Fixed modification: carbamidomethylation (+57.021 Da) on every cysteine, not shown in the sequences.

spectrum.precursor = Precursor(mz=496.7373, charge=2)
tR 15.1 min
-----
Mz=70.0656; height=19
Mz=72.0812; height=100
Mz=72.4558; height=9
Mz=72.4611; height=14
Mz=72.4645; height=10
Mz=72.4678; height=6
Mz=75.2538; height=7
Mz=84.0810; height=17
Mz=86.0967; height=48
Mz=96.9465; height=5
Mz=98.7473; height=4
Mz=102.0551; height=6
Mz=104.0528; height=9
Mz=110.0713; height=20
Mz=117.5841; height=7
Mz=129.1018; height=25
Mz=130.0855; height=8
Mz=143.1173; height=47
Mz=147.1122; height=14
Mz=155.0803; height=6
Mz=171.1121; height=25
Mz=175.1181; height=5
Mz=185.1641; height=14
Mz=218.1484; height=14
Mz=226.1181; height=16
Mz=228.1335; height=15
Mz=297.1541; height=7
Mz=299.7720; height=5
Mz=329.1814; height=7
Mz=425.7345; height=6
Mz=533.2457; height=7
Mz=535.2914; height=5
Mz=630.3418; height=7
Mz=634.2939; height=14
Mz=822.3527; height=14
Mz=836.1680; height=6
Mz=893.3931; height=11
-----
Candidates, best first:
1. VAGMTADEAK (prob. 0.99)
Chemical formula: C40H69N11O16S
Theoretical neutral mass: 991.4644 Da
Intensity explained: 60%
Observed mass: 991.460 Da
Residues the ladder does not order: A6-E8
Fragment annotation:
- Imm-V, 72.0812
- Imm-K-NH3, 84.0810
- Imm-E, 102.0551
- Imm-M, 104.0528
- y1-H2O, 129.1018
- y1-NH3, 130.0855
- a2, 143.1173
- y1, 147.1122
- b2, 171.1121
- y2, 218.1484
- b3, 228.1335
- y3-H2O, 329.1814
- y5, 533.2457
- y6, 634.2939
- y8, 822.3527
- y9, 893.3931

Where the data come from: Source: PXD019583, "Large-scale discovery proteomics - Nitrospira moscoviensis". The analysed material came from Nitrospira moscoviensis. Proteins were cut into peptides with trypsin. Which instrument? Q Exactive.